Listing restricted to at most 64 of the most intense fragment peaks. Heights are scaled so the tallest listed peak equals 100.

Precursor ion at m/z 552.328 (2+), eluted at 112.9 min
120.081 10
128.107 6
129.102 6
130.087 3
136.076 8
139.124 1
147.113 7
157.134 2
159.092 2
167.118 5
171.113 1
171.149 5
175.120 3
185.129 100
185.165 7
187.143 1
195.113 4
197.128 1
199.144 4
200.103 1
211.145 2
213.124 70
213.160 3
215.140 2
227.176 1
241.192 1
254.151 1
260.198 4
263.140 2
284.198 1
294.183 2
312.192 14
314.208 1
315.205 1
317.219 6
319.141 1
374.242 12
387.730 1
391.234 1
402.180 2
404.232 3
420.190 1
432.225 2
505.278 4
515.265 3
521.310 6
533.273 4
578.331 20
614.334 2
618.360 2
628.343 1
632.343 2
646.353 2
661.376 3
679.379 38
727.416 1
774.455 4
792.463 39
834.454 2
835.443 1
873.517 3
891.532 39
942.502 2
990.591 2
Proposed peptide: [+42.0106]-AVVLTGFGGLK
Est. probability: 0.70
Other candidates: n/a
Measured neutral mass: 1102.641 Da
Labelled peaks: {"120.081": "immonium F", "129.102": "y1-H2O", "130.087": "y1-NH3", "147.113": "y1", "171.113": "internal GL", "171.149": "internal VV-CO", "185.129": "a2", "185.165": "internal VL-CO", "187.143": "internal LT-CO", "195.113": "b2-H2O", "197.128": "internal LT-H2O", "199.144": "internal VV", "213.124": "b2", "213.160": "internal VL", "215.140": "internal LT", "260.198": "y2", "284.198": "a3", "294.183": "b3-H2O", "312.192": "b3", "314.208": "internal VLT", "317.219": "y3", "319.141": "internal GFGG", "374.242": "y4", "387.730": "y8-H2O++", "521.310": "y5", "578.331": "y6", "679.379": "y7", "774.455": "y8-H2O", "792.463": "y8", "873.517": "y9-H2O", "891.532": "y9"}

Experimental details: This sample is of Bombyx mori origin. Sample details: material: whole animal; time: pupa, day 3 post-pupation; stage: pupa. The peptides come from proteins digested with trypsin. Acquisition: HCD on Orbitrap Exploris 480.